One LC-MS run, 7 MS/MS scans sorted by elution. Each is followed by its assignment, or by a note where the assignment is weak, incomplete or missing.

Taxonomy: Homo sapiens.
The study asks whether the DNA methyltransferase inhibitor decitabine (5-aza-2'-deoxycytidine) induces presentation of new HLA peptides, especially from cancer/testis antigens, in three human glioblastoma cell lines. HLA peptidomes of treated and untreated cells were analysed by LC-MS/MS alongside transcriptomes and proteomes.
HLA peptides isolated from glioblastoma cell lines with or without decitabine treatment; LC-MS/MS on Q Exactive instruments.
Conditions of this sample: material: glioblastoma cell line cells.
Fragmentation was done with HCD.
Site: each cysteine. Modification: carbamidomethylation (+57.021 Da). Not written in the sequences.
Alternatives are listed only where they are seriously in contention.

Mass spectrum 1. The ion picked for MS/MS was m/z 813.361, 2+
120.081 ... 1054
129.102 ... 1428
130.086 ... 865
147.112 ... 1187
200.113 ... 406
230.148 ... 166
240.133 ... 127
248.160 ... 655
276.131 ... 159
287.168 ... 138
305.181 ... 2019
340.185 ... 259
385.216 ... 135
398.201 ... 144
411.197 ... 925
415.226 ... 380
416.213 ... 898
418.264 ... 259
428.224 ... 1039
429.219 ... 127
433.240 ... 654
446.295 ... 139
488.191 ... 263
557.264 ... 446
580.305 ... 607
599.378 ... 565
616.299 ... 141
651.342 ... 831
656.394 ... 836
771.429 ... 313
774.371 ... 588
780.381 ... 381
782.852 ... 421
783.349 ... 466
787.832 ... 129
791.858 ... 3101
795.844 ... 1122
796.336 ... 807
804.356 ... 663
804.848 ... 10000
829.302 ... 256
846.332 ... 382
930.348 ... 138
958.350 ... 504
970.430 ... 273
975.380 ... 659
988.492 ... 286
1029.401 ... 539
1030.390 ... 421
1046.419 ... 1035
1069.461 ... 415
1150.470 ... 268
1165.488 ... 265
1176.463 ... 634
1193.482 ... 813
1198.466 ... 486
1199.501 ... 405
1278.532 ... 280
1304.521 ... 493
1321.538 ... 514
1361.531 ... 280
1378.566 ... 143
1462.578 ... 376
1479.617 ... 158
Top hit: [Carbamyl]-RLDECEEAFQGTK, near certain, 99%
Intensity explained: 73%; Organism: Homo sapiens; Observed mass: 1624.707 Da; Order taken from the database: L2-D3, C5-E6
Peak identities:
120.081 ... 1054 Imm-F
129.102 ... 1428 y1-H2O
130.086 ... 865 y1-NH3
147.112 ... 1187 y1
200.113 ... 406 b1
230.148 ... 166 y2-H2O
240.133 ... 127 n/a
248.160 ... 655 y2
276.131 ... 159 internal-FQ
287.168 ... 138 y3-H2O
305.181 ... 2019 y3
340.185 ... 259 n/a
385.216 ... 135 n/a
398.201 ... 144 n/a
411.197 ... 925 b3-NH3
415.226 ... 380 y4-H2O
416.213 ... 898 y4-NH3
418.264 ... 259 n/a
428.224 ... 1039 b3
429.219 ... 127 n/a
433.240 ... 654 y4
446.295 ... 139 n/a
488.191 ... 263 b7 2+
557.264 ... 446 b4
580.305 ... 607 y5
599.378 ... 565 n/a
616.299 ... 141 n/a
651.342 ... 831 y6
656.394 ... 836 n/a
771.429 ... 313 n/a
774.371 ... 588 n/a
780.381 ... 381 y7
782.852 ... 421 n/a
783.349 ... 466 n/a
787.832 ... 129 n/a
791.858 ... 3101 n/a
795.844 ... 1122 n/a
796.336 ... 807 n/a
804.356 ... 663 parent-H2O 2+
804.848 ... 10000 parent-NH3 2+
829.302 ... 256 b6-NH3
846.332 ... 382 b6
930.348 ... 138 n/a
958.350 ... 504 b7-NH3
970.430 ... 273 n/a
975.380 ... 659 b7
988.492 ... 286 n/a
1029.401 ... 539 b8-NH3
1030.390 ... 421 n/a
1046.419 ... 1035 b8
1069.461 ... 415 y9
1150.470 ... 268 n/a
1165.488 ... 265 a9
1176.463 ... 634 b9-NH3
1193.482 ... 813 b9
1198.466 ... 486 n/a
1199.501 ... 405 n/a
1278.532 ... 280 n/a
1304.521 ... 493 b10-NH3
1321.538 ... 514 b10
1361.531 ... 280 b11-NH3
1378.566 ... 143 b11
1462.578 ... 376 b12-NH3
1479.617 ... 158 b12

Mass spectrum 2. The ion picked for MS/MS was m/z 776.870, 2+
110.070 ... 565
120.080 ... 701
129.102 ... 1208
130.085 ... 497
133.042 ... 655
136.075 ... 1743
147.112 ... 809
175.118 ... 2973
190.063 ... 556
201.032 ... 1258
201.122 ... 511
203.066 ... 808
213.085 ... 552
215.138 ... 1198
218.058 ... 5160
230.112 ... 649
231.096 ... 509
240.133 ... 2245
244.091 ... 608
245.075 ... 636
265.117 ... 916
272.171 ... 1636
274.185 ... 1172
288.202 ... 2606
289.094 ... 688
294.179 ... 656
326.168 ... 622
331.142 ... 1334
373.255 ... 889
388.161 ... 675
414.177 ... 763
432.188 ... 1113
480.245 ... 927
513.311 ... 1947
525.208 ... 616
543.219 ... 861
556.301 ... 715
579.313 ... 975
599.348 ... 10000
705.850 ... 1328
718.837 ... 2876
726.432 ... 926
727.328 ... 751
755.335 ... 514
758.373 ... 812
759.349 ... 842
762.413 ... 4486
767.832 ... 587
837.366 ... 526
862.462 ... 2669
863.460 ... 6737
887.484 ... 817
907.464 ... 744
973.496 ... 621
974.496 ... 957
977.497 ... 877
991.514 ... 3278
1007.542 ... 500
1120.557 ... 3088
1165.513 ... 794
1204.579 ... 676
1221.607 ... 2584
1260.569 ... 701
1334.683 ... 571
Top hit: GCLTEQTYPEVVR selected as M+1, very likely, 90%
Intensity explained: 59%; Organism: Homo sapiens; Observed mass: 1551.725 Da (M+1 peak); Order taken from the database: G1-C2, P9-E10
Peak identities:
110.070 ... 565 n/a
120.080 ... 701 n/a
129.102 ... 1208 n/a
130.085 ... 497 n/a
133.042 ... 655 Imm-C(cam)
136.075 ... 1743 Imm-Y
147.112 ... 809 n/a
175.118 ... 2973 y1
190.063 ... 556 a2
201.032 ... 1258 n/a
201.122 ... 511 n/a
203.066 ... 808 n/a
213.085 ... 552 internal-TE-H2O
215.138 ... 1198 internal-LT
218.058 ... 5160 b2
230.112 ... 649 internal-QT
231.096 ... 509 internal-TE
240.133 ... 2245 n/a
244.091 ... 608 n/a
245.075 ... 636 n/a
265.117 ... 916 internal-TY
272.171 ... 1636 n/a
274.185 ... 1172 y2
288.202 ... 2606 n/a
289.094 ... 688 n/a
294.179 ... 656 n/a
326.168 ... 622 internal-PEV
331.142 ... 1334 b3
373.255 ... 889 y3
388.161 ... 675 n/a
414.177 ... 763 b4-H2O
432.188 ... 1113 b4
480.245 ... 927 n/a
513.311 ... 1947 n/a
525.208 ... 616 n/a
543.219 ... 861 b5-H2O
556.301 ... 715 n/a
579.313 ... 975 n/a
599.348 ... 10000 y5
705.850 ... 1328 n/a
718.837 ... 2876 n/a
726.432 ... 926 n/a
727.328 ... 751 n/a
755.335 ... 514 n/a
758.373 ... 812 n/a
759.349 ... 842 n/a
762.413 ... 4486 y6
767.832 ... 587 n/a
837.366 ... 526 n/a
862.462 ... 2669 n/a
863.460 ... 6737 y7
887.484 ... 817 n/a
907.464 ... 744 n/a
973.496 ... 621 y8-H2O
974.496 ... 957 y8-NH3
977.497 ... 877 n/a
991.514 ... 3278 y8
1007.542 ... 500 n/a
1120.557 ... 3088 y9
1165.513 ... 794 n/a
1204.579 ... 676 y10-NH3
1221.607 ... 2584 y10
1260.569 ... 701 n/a
1334.683 ... 571 y11

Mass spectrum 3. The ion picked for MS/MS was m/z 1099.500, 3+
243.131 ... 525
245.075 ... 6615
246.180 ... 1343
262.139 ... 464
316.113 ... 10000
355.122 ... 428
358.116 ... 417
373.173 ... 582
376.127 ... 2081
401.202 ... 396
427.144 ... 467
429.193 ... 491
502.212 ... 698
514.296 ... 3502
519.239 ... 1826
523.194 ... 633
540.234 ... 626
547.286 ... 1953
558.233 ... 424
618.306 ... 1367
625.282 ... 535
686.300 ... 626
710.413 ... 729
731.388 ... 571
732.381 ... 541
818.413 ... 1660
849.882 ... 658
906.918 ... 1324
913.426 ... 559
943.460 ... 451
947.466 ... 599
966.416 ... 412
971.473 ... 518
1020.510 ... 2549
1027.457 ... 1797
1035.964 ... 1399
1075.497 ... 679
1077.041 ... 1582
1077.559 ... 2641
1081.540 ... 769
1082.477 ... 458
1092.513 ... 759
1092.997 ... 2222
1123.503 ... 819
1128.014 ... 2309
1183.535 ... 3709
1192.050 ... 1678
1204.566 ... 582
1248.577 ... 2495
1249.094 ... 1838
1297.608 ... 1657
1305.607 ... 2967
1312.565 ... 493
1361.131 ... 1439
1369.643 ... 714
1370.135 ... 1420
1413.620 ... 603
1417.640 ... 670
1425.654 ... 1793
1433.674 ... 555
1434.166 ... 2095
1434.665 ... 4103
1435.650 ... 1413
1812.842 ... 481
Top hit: DEALEQNIQALEENHQTQEQESLVQEDK selected as M+1, likely, 80%
Observed mass: 3295.478 Da (M+1 peak)
Peak identities:
243.131 ... 525 internal-LE
245.075 ... 6615 b2
246.180 ... 1343 n/a
262.139 ... 464 y2
316.113 ... 10000 b3
355.122 ... 428 n/a
358.116 ... 417 n/a
373.173 ... 582 y3-H2O
376.127 ... 2081 n/a
401.202 ... 396 y7-NH3 2+
427.144 ... 467 n/a
429.193 ... 491 b4
502.212 ... 698 y4-NH3
514.296 ... 3502 n/a
519.239 ... 1826 y4
523.194 ... 633 n/a
540.234 ... 626 b5-H2O
547.286 ... 1953 n/a
558.233 ... 424 b5
618.306 ... 1367 y5
625.282 ... 535 n/a
686.300 ... 626 b6
710.413 ... 729 n/a
731.388 ... 571 y6
732.381 ... 541 n/a
818.413 ... 1660 y7
849.882 ... 658 n/a
906.918 ... 1324 y15 2+
913.426 ... 559 b8
943.460 ... 451 n/a
947.466 ... 599 y8
966.416 ... 412 n/a
971.473 ... 518 n/a
1020.510 ... 2549 n/a
1027.457 ... 1797 y17-NH3 2+
1035.964 ... 1399 y17 2+
1075.497 ... 679 n/a
1077.041 ... 1582 n/a
1077.559 ... 2641 n/a
1081.540 ... 769 n/a
1082.477 ... 458 n/a
1092.513 ... 759 y18 2+
1092.997 ... 2222 n/a
1123.503 ... 819 n/a
1128.014 ... 2309 y19 2+
1183.535 ... 3709 y20-NH3 2+
1192.050 ... 1678 y20 2+
1204.566 ... 582 y10
1248.577 ... 2495 y21 2+
1249.094 ... 1838 n/a
1297.608 ... 1657 n/a
1305.607 ... 2967 y22 2+
1312.565 ... 493 n/a
1361.131 ... 1439 y23-NH3 2+
1369.643 ... 714 y23 2+
1370.135 ... 1420 y23 2+ M+1
1413.620 ... 603 n/a
1417.640 ... 670 n/a
1425.654 ... 1793 y24-NH3 2+
1433.674 ... 555 y12
1434.166 ... 2095 y24 2+
1434.665 ... 4103 y24 2+ M+1
1435.650 ... 1413 n/a
1812.842 ... 481 y15

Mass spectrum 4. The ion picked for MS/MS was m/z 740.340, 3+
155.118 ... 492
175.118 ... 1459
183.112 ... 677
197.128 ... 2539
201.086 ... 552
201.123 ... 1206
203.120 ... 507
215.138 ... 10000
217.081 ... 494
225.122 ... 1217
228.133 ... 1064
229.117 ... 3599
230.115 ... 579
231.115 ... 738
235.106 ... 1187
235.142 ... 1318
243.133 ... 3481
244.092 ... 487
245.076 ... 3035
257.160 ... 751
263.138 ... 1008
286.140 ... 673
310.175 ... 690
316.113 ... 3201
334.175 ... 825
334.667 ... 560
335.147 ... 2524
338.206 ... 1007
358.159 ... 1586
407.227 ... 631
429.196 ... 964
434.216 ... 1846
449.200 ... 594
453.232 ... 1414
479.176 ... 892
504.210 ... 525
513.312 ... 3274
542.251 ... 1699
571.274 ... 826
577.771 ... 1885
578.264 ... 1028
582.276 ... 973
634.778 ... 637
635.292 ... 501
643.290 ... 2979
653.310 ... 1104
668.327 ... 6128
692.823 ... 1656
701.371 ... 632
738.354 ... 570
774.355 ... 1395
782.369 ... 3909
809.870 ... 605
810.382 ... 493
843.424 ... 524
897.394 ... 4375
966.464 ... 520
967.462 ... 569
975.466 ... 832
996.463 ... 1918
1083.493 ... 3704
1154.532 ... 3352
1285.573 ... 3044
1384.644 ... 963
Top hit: EILDEAYVMASVDNPHVCR selected as M+1, very likely, 90%
Intensity explained: 83%; Organism: Homo sapiens; Observed mass: 2217.998 Da (M+1 peak); Order taken from the database: E1-I2, L3-E5
Peak identities:
155.118 ... 492 n/a
175.118 ... 1459 y1
183.112 ... 677 n/a
197.128 ... 2539 n/a
201.086 ... 552 internal-EA
201.123 ... 1206 internal-LD-CO
203.120 ... 507 internal-VM-CO
215.138 ... 10000 a2
217.081 ... 494 internal-DE-CO
225.122 ... 1217 b2-H2O
228.133 ... 1064 n/a
229.117 ... 3599 internal-LD
230.115 ... 579 n/a
231.115 ... 738 internal-VM
235.106 ... 1187 internal-AY
235.142 ... 1318 internal-YV-CO
243.133 ... 3481 b2
244.092 ... 487 n/a
245.076 ... 3035 internal-DE
257.160 ... 751 n/a
263.138 ... 1008 internal-YV
286.140 ... 673 y4 2+
310.175 ... 690 n/a
316.113 ... 3201 internal-DEA
334.175 ... 825 internal-AYV
334.667 ... 560 y5 2+
335.147 ... 2524 y2
338.206 ... 1007 b3-H2O
358.159 ... 1586 internal-LDE
407.227 ... 631 n/a
429.196 ... 964 internal-LDEA
434.216 ... 1846 y3
449.200 ... 594 y7 2+
453.232 ... 1414 b4-H2O
479.176 ... 892 internal-DEAY
504.210 ... 525 n/a
513.312 ... 3274 n/a
542.251 ... 1699 y9 2+
571.274 ... 826 y4
577.771 ... 1885 y10 2+
578.264 ... 1028 n/a
582.276 ... 973 b5-H2O
634.778 ... 637 y11-NH3 2+
635.292 ... 501 n/a
643.290 ... 2979 y11 2+
653.310 ... 1104 b6-H2O
668.327 ... 6128 y5
692.823 ... 1656 y12 2+
701.371 ... 632 n/a
738.354 ... 570 n/a
774.355 ... 1395 y13 2+
782.369 ... 3909 y6
809.870 ... 605 y14 2+
810.382 ... 493 n/a
843.424 ... 524 n/a
897.394 ... 4375 y7
966.464 ... 520 n/a
967.462 ... 569 n/a
975.466 ... 832 n/a
996.463 ... 1918 y8
1083.493 ... 3704 y9
1154.532 ... 3352 y10
1285.573 ... 3044 y11
1384.644 ... 963 y12

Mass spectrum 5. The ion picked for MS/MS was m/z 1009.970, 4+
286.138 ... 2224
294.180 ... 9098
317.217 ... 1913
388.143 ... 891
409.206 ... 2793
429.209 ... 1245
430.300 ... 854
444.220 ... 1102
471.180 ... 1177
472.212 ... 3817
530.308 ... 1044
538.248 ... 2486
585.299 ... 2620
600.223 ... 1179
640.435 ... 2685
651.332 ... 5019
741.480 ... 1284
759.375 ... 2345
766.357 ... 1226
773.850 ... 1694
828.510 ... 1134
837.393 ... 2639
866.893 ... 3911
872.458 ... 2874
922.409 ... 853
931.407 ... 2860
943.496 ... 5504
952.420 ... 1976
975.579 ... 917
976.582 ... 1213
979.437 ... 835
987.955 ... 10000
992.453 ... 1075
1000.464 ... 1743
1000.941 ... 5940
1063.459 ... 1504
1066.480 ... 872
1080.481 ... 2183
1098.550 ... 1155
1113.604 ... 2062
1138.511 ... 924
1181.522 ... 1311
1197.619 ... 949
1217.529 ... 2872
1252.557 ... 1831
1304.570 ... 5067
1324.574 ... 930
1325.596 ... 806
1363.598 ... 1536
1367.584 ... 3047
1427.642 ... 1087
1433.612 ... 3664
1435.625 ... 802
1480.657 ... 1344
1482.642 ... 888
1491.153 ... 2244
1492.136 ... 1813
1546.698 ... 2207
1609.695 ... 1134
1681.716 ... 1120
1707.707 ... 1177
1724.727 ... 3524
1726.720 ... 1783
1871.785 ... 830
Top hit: [Carbamyl]-GKLSSEDKETMEKAVEEKIEWLESHQDADIEDFK, very likely, 90%
Intensity explained: 46%; Organism: Homo sapiens; Observed mass: 4035.851 Da; Order taken from the database: G1-K18, F33-K34
Peak identities:
286.138 ... 2224 n/a
294.180 ... 9098 y2
317.217 ... 1913 n/a
388.143 ... 891 n/a
409.206 ... 2793 y3
429.209 ... 1245 internal-IEW
430.300 ... 854 n/a
444.220 ... 1102 n/a
471.180 ... 1177 n/a
472.212 ... 3817 n/a
530.308 ... 1044 n/a
538.248 ... 2486 y4
585.299 ... 2620 n/a
600.223 ... 1179 n/a
640.435 ... 2685 n/a
651.332 ... 5019 y5
741.480 ... 1284 n/a
759.375 ... 2345 n/a
766.357 ... 1226 y6
773.850 ... 1694 y13 2+
828.510 ... 1134 n/a
837.393 ... 2639 y7
866.893 ... 3911 y14 2+
872.458 ... 2874 n/a
922.409 ... 853 y15-H2O 2+
931.407 ... 2860 y15 2+
943.496 ... 5504 n/a
952.420 ... 1976 y8
975.579 ... 917 n/a
976.582 ... 1213 n/a
979.437 ... 835 y16-NH3 2+
987.955 ... 10000 y16 2+
992.453 ... 1075 n/a
1000.464 ... 1743 n/a
1000.941 ... 5940 n/a
1063.459 ... 1504 y9-NH3
1066.480 ... 872 n/a
1080.481 ... 2183 y9
1098.550 ... 1155 n/a
1113.604 ... 2062 n/a
1138.511 ... 924 n/a
1181.522 ... 1311 n/a
1197.619 ... 949 n/a
1217.529 ... 2872 y10
1252.557 ... 1831 n/a
1304.570 ... 5067 y11
1324.574 ... 930 n/a
1325.596 ... 806 n/a
1363.598 ... 1536 n/a
1367.584 ... 3047 n/a
1427.642 ... 1087 n/a
1433.612 ... 3664 y12
1435.625 ... 802 n/a
1480.657 ... 1344 n/a
1482.642 ... 888 n/a
1491.153 ... 2244 n/a
1492.136 ... 1813 n/a
1546.698 ... 2207 y13
1609.695 ... 1134 n/a
1681.716 ... 1120 n/a
1707.707 ... 1177 n/a
1724.727 ... 3524 n/a
1726.720 ... 1783 n/a
1871.785 ... 830 n/a

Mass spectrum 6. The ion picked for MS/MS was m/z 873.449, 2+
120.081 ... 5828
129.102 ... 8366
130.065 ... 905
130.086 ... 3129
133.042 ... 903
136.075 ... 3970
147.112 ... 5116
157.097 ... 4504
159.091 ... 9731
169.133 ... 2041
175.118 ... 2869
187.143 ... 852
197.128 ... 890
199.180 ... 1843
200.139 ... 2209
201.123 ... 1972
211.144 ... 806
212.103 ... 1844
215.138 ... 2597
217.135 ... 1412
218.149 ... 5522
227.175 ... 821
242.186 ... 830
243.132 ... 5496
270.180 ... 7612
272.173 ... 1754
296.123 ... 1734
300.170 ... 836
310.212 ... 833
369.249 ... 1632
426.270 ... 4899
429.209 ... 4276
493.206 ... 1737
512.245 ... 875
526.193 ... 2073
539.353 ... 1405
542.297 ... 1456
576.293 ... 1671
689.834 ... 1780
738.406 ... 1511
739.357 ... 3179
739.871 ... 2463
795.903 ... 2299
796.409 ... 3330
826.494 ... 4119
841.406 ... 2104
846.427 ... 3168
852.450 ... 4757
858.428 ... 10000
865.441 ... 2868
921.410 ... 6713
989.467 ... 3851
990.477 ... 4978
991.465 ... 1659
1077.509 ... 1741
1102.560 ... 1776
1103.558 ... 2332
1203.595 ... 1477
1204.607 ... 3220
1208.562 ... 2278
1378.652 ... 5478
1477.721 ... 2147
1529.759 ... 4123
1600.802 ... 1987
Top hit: [Acetyl]-LIVGLMRPPAYCDAK, very likely, 90%
Intensity explained: 38%; Organism: Homo sapiens; Observed mass: 1744.883 Da; Order taken from the database: G4-L5, P8-Y11, C12-D13
Peak identities:
120.081 ... 5828 n/a
129.102 ... 8366 y1-H2O
130.065 ... 905 n/a
130.086 ... 3129 y1-NH3
133.042 ... 903 Imm-C(cam)
136.075 ... 3970 Imm-Y
147.112 ... 5116 y1
157.097 ... 4504 n/a
159.091 ... 9731 n/a
169.133 ... 2041 n/a
175.118 ... 2869 n/a
187.143 ... 852 n/a
197.128 ... 890 n/a
199.180 ... 1843 n/a
200.139 ... 2209 y2-H2O
201.123 ... 1972 y2-NH3
211.144 ... 806 n/a
212.103 ... 1844 n/a
215.138 ... 2597 n/a
217.135 ... 1412 n/a
218.149 ... 5522 y2
227.175 ... 821 n/a
242.186 ... 830 n/a
243.132 ... 5496 n/a
270.180 ... 7612 internal-IVG
272.173 ... 1754 n/a
296.123 ... 1734 n/a
300.170 ... 836 n/a
310.212 ... 833 n/a
369.249 ... 1632 n/a
426.270 ... 4899 n/a
429.209 ... 4276 internal-PPAY
493.206 ... 1737 y4
512.245 ... 875 n/a
526.193 ... 2073 n/a
539.353 ... 1405 n/a
542.297 ... 1456 n/a
576.293 ... 1671 n/a
689.834 ... 1780 y12 2+
738.406 ... 1511 n/a
739.357 ... 3179 y13 2+
739.871 ... 2463 n/a
795.903 ... 2299 y14 2+
796.409 ... 3330 y14 2+ M+1
826.494 ... 4119 n/a
841.406 ... 2104 n/a
846.427 ... 3168 n/a
852.450 ... 4757 n/a
858.428 ... 10000 n/a
865.441 ... 2868 n/a
921.410 ... 6713 y8
989.467 ... 3851 n/a
990.477 ... 4978 n/a
991.465 ... 1659 n/a
1077.509 ... 1741 y9
1102.560 ... 1776 n/a
1103.558 ... 2332 n/a
1203.595 ... 1477 n/a
1204.607 ... 3220 n/a
1208.562 ... 2278 y10
1378.652 ... 5478 y12
1477.721 ... 2147 y13
1529.759 ... 4123 n/a
1600.802 ... 1987 n/a

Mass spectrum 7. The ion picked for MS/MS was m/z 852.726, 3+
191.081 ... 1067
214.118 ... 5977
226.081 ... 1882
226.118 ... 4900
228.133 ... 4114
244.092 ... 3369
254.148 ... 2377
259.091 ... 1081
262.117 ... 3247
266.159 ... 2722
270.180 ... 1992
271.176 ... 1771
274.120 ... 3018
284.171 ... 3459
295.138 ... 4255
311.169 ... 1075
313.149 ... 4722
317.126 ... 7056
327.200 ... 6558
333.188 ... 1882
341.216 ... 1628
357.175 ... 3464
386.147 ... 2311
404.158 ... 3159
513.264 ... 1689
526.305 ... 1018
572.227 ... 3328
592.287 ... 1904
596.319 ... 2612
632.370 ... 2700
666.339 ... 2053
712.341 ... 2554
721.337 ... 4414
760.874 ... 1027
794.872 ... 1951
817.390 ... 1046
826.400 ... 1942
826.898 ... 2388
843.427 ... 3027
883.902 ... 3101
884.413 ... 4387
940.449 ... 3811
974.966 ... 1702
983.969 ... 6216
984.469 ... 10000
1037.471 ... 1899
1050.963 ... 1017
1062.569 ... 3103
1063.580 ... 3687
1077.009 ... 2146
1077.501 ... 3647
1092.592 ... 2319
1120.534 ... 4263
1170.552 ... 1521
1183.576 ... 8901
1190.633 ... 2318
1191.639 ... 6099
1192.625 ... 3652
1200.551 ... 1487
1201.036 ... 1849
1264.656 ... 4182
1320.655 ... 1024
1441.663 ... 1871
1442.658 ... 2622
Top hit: [Carbamyl]-ICSWSLDMLSHPQDSMELVHK, near certain, 99%
Intensity explained: 40%; Organism: Homo sapiens; Observed mass: 2555.156 Da; Order taken from the database: L9-S10, P12-D14, S15-V19, H20-K21
Peak identities:
191.081 ... 1067 n/a
214.118 ... 5977 n/a
226.081 ... 1882 n/a
226.118 ... 4900 n/a
228.133 ... 4114 n/a
244.092 ... 3369 n/a
254.148 ... 2377 n/a
259.091 ... 1081 n/a
262.117 ... 3247 n/a
266.159 ... 2722 y2-H2O
270.180 ... 1992 n/a
271.176 ... 1771 n/a
274.120 ... 3018 n/a
284.171 ... 3459 y2
295.138 ... 4255 n/a
311.169 ... 1075 n/a
313.149 ... 4722 n/a
317.126 ... 7056 b2
327.200 ... 6558 n/a
333.188 ... 1882 n/a
341.216 ... 1628 n/a
357.175 ... 3464 n/a
386.147 ... 2311 b3-H2O
404.158 ... 3159 b3
513.264 ... 1689 n/a
526.305 ... 1018 n/a
572.227 ... 3328 b4-H2O
592.287 ... 1904 y10 2+
596.319 ... 2612 n/a
632.370 ... 2700 n/a
666.339 ... 2053 n/a
712.341 ... 2554 n/a
721.337 ... 4414 n/a
760.874 ... 1027 y13 2+
794.872 ... 1951 n/a
817.390 ... 1046 y14-H2O 2+
826.400 ... 1942 y14 2+
826.898 ... 2388 y14 2+ M+1
843.427 ... 3027 y7
883.902 ... 3101 y15 2+
884.413 ... 4387 n/a
940.449 ... 3811 y16 2+
974.966 ... 1702 y17-H2O 2+
983.969 ... 6216 y17 2+
984.469 ... 10000 y17 2+ M+1
1037.471 ... 1899 n/a
1050.963 ... 1017 n/a
1062.569 ... 3103 n/a
1063.580 ... 3687 n/a
1077.009 ... 2146 y18 2+
1077.501 ... 3647 y18 2+ M+1
1092.592 ... 2319 n/a
1120.534 ... 4263 y19 2+
1170.552 ... 1521 n/a
1183.576 ... 8901 y10
1190.633 ... 2318 n/a
1191.639 ... 6099 n/a
1192.625 ... 3652 n/a
1200.551 ... 1487 y20 2+
1201.036 ... 1849 n/a
1264.656 ... 4182 n/a
1320.655 ... 1024 y11
1441.663 ... 1871 n/a
1442.658 ... 2622 n/a